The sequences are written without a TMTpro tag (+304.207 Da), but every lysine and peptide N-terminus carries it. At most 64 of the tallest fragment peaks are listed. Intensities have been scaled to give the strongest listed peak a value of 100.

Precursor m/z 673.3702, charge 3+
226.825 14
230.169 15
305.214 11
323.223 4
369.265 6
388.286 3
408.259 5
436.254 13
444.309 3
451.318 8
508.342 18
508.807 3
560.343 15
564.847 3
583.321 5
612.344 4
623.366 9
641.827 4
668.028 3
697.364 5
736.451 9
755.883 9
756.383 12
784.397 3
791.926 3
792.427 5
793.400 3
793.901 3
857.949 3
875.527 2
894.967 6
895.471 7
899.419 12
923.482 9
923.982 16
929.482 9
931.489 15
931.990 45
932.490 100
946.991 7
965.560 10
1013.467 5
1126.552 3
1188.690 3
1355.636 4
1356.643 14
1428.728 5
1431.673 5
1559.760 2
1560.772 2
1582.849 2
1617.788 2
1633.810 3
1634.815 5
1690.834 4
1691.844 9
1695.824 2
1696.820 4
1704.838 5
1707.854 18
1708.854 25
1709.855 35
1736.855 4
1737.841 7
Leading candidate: MFNSDNLRLDGK 0.99
Elemental formula: C75[13C]14H146N20[15N]4O26S | Theoretical neutral mass: 2017.0912 Da | Share of listed intensity explained: 25% | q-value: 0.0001 | Observed mass: 2017.089 Da
Peak assignments:
- intact tag, 305.214
- a1, 408.259
- b1, 436.254
- y1, 451.318
- y2, 508.342
- y7 2+, 560.343
- b2, 583.321
- y3, 623.366
- b8 2+, 641.827
- b3, 697.364
- y4, 736.451
- b10 2+, 755.883
- b10 2+ M+1, 756.383
- b4, 784.397
- y11 2+, 791.926
- y5-NH3, 875.527
- b5, 899.419
- b6, 1013.467
- b7, 1126.552
- y11, 1582.849

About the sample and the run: Proteins were proteolysed with trypsin. Measurements were performed with Orbitrap Fusion Lumos as the instrument.